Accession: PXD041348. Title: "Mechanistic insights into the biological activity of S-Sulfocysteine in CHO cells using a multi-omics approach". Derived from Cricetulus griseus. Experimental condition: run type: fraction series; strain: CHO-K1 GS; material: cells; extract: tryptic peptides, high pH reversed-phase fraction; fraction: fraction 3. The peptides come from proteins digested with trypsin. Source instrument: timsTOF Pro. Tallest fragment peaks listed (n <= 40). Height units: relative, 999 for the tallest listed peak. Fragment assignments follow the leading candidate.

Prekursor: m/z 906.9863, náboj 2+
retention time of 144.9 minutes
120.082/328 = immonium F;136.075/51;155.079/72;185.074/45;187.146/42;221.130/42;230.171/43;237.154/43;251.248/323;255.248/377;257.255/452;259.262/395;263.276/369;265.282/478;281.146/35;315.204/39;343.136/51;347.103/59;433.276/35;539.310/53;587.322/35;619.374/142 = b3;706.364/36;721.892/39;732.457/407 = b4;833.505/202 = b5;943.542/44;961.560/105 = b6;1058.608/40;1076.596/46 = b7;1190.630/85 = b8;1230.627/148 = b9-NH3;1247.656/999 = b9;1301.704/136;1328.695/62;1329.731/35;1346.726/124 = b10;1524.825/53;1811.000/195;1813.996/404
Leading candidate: (+304.21)-SNLLTQDNGVLTFS
ID confidence: 99%
Modified residues: a TMTpro tag on the N-terminus
Intensity explained: 39%
Backbone bonds with an ion: 8 of 13
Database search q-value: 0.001
Source protein: Nodal modulator 1 (LOC100752363, A0A3L7HFY2)
Residues: 899-912
Taxon: Cricetulus griseus
Cleavage: one end was not made by the enzyme
Order not shown by the fragments: S1-L3, L11-S14